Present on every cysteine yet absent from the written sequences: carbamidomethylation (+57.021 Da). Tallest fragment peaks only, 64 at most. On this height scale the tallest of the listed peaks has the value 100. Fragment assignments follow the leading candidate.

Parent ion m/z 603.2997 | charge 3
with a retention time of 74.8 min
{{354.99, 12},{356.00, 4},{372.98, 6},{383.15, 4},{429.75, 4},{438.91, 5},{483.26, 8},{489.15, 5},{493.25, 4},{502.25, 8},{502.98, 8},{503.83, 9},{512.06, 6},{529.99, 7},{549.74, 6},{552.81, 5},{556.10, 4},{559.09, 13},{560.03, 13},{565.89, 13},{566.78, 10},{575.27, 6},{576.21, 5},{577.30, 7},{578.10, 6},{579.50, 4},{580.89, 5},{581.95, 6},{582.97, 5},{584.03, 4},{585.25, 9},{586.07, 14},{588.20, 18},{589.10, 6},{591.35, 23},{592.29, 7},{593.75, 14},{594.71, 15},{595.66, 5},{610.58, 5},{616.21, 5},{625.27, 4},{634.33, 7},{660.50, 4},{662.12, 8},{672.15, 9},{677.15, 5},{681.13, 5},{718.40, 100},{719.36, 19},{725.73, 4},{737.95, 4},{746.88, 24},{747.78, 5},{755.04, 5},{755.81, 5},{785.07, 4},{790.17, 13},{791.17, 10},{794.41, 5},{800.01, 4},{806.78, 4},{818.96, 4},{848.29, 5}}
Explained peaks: 559.09 (y4) | 672.15 (y5) | 718.40 (y13^2) | 746.88 (y14^2) | 560.03 (b12-H2O^2) | 354.99 (b4-H2O or b8^2)
Shortlist:
#1 [+42.0106]-ADSGPAAPNAELLEWPK (0.95)
Formula: C81H122N20O27
Calculated mass: 1806.8788 Da
Matched intensity: 30%
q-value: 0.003

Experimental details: Proteolytic enzyme: trypsin. These are CID spectra. Fragment m/z values are accurate only to about 0.5.